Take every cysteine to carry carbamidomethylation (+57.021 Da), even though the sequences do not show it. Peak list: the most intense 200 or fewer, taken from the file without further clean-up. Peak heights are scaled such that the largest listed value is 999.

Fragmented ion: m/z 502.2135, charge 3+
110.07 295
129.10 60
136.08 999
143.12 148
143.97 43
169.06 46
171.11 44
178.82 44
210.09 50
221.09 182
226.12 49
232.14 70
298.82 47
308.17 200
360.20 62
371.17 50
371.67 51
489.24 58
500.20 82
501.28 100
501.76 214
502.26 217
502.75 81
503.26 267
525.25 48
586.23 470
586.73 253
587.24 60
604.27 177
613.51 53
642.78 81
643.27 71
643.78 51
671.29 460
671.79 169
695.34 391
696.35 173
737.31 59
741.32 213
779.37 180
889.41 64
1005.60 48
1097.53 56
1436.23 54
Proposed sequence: YGIGDEEHDQEGR, probability 0.99
Calculated mass: 1503.6226 Da; Cleavages seen: 8 of 12; Neutral mass: 1503.619 Da
Labelled peaks:
- y2, 232.14
- y4, 489.24
- y5, 604.27
- y6, 741.32
- y6^2, 371.17
- y8^2, 500.20
- y10^2, 586.23
- y11^2, 642.78
- y12^2, 671.29
- b2, 221.09
- int. GI-CO, 143.12
- int. GI, 171.11
- imm. H, 110.07
- imm. Y, 136.08
- y10^2 M+1, 586.73
- y10^2 M+2, 587.24
- y12^2 M+1, 671.79

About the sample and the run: In terms of species, the sample is from Homo sapiens. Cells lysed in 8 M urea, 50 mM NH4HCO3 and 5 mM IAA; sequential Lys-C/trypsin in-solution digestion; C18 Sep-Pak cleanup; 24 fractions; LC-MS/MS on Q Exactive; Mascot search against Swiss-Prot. The sample: run type: fraction series; strain: Hep3B; material: cells; health: hepatocellular carcinoma; method: Q Exactive, data-dependent LC-MS/MS; fraction: fraction 5. Fragmentation used: HCD.